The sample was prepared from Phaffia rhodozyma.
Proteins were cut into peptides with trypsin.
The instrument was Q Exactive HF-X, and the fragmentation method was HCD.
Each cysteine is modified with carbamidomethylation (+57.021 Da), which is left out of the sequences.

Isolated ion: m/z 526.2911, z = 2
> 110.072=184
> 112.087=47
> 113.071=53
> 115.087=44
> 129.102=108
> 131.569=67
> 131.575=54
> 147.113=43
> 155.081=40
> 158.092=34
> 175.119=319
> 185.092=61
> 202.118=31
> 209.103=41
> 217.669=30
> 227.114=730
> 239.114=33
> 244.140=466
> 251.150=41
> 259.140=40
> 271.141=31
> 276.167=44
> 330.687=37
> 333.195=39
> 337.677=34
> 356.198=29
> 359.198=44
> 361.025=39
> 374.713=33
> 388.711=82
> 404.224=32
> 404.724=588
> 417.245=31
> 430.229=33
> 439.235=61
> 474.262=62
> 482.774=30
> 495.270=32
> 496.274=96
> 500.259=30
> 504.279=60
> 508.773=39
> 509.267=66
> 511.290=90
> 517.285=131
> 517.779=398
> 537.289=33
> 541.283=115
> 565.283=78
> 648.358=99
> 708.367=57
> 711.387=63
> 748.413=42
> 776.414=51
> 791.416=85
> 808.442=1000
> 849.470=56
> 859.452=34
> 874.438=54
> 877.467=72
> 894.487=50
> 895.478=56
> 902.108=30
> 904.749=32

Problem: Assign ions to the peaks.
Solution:
m/z 110.07: Imm-H
m/z 112.09: Imm-R-NH3
m/z 155.08: internal PG
m/z 158.09: y1-NH3
m/z 175.12: y1
m/z 227.11: b2-NH3
m/z 244.14: b2
m/z 251.15: internal LH
m/z 259.14: y2-NH3
m/z 276.17: y2
m/z 356.20: y6^2
m/z 388.71: b7^2
m/z 404.22: y3
m/z 404.72: y7^2
m/z 430.23: b8-H2O^2
m/z 439.24: b8^2
m/z 474.26: y8-NH3^2
m/z 482.77: y8^2
m/z 517.29: precursor-H2O^2
m/z 517.78: precursor-NH3^2
m/z 541.28: y4
m/z 648.36: b6
m/z 711.39: y6
m/z 776.41: b7
m/z 791.42: y7-NH3
m/z 808.44: y7
m/z 849.47: a8
m/z 859.45: b8-H2O
m/z 877.47: b8

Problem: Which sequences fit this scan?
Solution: SRPGLHQTR - 0.99

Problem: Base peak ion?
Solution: That's y7 at m/z 808.442, in other words the last 7 residues (PGLHQTR), charge 1+.

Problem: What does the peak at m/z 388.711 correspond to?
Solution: That's b7^2 at m/z 388.711, in other words the first 7 residues (SRPGLHQ), charge 2+.